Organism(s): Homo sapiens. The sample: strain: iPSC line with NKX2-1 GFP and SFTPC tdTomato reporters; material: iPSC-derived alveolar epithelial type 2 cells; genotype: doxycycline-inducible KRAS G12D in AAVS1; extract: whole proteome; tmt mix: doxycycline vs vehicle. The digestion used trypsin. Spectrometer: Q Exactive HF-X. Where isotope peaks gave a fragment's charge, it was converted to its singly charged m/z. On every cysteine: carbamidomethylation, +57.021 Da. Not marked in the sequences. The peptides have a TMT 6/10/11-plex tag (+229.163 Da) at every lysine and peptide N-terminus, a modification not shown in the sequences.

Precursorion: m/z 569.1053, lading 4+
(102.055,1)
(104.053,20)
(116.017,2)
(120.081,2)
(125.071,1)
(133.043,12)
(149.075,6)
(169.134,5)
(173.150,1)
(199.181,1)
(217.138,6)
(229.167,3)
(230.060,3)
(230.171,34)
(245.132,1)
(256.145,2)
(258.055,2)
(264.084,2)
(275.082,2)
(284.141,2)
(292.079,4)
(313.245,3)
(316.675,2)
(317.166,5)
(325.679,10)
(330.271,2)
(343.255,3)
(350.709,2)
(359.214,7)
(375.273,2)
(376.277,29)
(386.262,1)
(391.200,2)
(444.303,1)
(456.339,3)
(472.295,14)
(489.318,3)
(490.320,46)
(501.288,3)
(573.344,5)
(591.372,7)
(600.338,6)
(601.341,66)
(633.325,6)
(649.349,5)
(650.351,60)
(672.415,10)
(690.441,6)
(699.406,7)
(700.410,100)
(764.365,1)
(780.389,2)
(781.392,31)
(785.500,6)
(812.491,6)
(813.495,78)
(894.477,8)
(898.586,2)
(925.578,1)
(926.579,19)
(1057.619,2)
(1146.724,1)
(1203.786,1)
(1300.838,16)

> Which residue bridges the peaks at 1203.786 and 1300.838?
For a gap of 97.052, the match is proline (P), with residue mass 97.053.

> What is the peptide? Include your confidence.
LFTVPWPVKGSNIK (prob. 99%)

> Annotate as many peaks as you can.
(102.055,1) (unknown)
(104.053,20) (unknown)
(116.017,2) (unknown)
(120.081,2) (F immonium)
(125.071,1) (unknown)
(133.043,12) (unknown)
(149.075,6) (unknown)
(169.134,5) (unknown)
(173.150,1) (unknown)
(199.181,1) (unknown)
(217.138,6) (unknown)
(229.167,3) (unknown)
(230.060,3) (unknown)
(230.171,34) (whole tag)
(245.132,1) (unknown)
(256.145,2) (unknown)
(258.055,2) (unknown)
(264.084,2) (unknown)
(275.082,2) (unknown)
(284.141,2) (unknown)
(292.079,4) (unknown)
(313.245,3) (unknown)
(316.675,2) (unknown)
(317.166,5) (unknown)
(325.679,10) (unknown)
(330.271,2) (unknown)
(343.255,3) (b1)
(350.709,2) (unknown)
(359.214,7) (unknown)
(375.273,2) (unknown)
(376.277,29) (y1)
(386.262,1) (unknown)
(391.200,2) (unknown)
(444.303,1) (unknown)
(456.339,3) (unknown)
(472.295,14) (unknown)
(489.318,3) (unknown)
(490.320,46) (b2)
(501.288,3) (unknown)
(573.344,5) (unknown)
(591.372,7) (b3)
(600.338,6) (unknown)
(601.341,66) (unknown)
(633.325,6) (unknown)
(649.349,5) (unknown)
(650.351,60) (unknown)
(672.415,10) (unknown)
(690.441,6) (b4)
(699.406,7) (unknown)
(700.410,100) (unknown)
(764.365,1) (unknown)
(780.389,2) (unknown)
(781.392,31) (unknown)
(785.500,6) (unknown)
(812.491,6) (unknown)
(813.495,78) (unknown)
(894.477,8) (unknown)
(898.586,2) (unknown)
(925.578,1) (unknown)
(926.579,19) (unknown)
(1057.619,2) (unknown)
(1146.724,1) (unknown)
(1203.786,1) (y7)
(1300.838,16) (y8)